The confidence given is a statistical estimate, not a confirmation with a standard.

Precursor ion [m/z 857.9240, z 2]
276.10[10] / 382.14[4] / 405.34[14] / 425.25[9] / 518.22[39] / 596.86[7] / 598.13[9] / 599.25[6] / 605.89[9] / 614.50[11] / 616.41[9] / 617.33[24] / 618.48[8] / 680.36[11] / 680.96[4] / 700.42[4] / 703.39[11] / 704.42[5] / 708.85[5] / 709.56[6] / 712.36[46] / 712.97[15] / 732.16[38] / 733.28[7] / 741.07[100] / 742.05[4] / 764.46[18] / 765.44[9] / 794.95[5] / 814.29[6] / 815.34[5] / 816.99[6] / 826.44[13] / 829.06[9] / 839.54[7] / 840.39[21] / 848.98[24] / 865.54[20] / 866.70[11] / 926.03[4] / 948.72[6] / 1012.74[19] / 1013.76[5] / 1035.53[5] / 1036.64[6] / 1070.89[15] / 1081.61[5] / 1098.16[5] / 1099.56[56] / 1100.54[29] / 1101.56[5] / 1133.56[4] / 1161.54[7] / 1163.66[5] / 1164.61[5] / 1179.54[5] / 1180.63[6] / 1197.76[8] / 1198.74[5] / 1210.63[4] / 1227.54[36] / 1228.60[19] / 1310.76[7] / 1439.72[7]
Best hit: SFGPVQSM(+15.99)TFVLETR
Reliability: 0.99
Modified residues: oxidation on M8
Theoretical neutral mass: 1713.8396 Da
Matched intensity: 72%
Bond coverage: 11 of 14
Precursor neutral mass: 1713.833 Da
Order not fixed by the main ion series: S1-F2, P4-V5, T14-R15
Ion assignments: 276.10 -> y2; 405.34 -> y3; 518.22 -> y4; 598.13 -> b6-H2O; 614.50 -> y10++; 616.41 -> b6; 617.33 -> y5; 618.48 -> y5 isotope; 703.39 -> b7; 704.42 -> b7 isotope; 712.36 -> y12++; 732.16 -> y13-H2O++; 741.07 -> y13++; 764.46 -> y6; 765.44 -> y6 isotope; 848.98 -> precursor-H2O++; 865.54 -> y7; 866.70 -> y7 isotope; 1012.74 -> y8; 1013.76 -> y8 isotope; 1099.56 -> y9; 1100.54 -> y9 isotope; 1179.54 -> b11-H2O; 1180.63 -> b11-NH3; 1197.76 -> b11; 1198.74 -> b11 isotope; 1210.63 -> y10-NH3; 1227.54 -> y10; 1228.60 -> y10 isotope; 1310.76 -> b12; 1439.72 -> b13

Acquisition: Taxonomy: Homo sapiens. The protein sample was treated with trypsin for digestion. Fragment spectra were generated by CID and measured on LTQ Orbitrap Velos. Expect fragment mass errors of up to 0.5 m/z.